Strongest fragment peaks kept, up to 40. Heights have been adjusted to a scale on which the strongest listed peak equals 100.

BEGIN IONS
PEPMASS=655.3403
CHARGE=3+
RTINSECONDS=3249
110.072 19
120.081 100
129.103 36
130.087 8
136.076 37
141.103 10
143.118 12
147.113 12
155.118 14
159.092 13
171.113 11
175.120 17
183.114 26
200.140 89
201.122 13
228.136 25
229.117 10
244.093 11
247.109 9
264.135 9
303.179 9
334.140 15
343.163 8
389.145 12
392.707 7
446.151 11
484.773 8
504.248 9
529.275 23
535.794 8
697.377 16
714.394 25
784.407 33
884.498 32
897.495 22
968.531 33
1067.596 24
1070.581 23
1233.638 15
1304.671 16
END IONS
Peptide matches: {"NIDAFVAYWGIGKPEQR": "very strong"}
Mods: none
Molecular formula: C91H134N24O25
Calculated monoisotopic mass: 1962.9952 Da
Error: +2.0 ppm
Matched intensity: 57%
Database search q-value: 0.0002
Observed mass: 1962.999 Da
Peaks accounted for: immonium F at 120.08 | immonium Y at 136.08 | internal VA-CO at 143.12 | immonium W at 159.09 | internal VA at 171.11 | y1 at 175.12 | a2 at 200.14 | b2 at 228.14 | y2 at 303.18 | internal DAF at 334.14 | b3 at 343.16 | y4 at 529.28 | y9²⁺ at 535.79 | y6 at 714.39 | y8 at 884.50 | y9 at 1070.58 | y10 at 1233.64 | y11 at 1304.67

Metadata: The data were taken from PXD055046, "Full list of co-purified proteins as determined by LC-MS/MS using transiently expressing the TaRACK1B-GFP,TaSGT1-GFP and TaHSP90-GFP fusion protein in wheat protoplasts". Sample from Triticum aestivum. GFP-tagged wheat proteins TaRACK1B, TaSGT1 and TaHSP90 were transiently expressed in wheat protoplasts and immunoprecipitated to identify their co-purifying interacting proteins by LC-MS/MS. Each run holds the pull-down of one bait protein. Sample details: material: protoplasts; genotype: transient expression of TaSGT1-GFP; treatment: bait TaSGT1-GFP; time: 16 h after transfection; extract: immunoprecipitation eluate. Proteolysis was carried out with trypsin. Precursors were fragmented using HCD.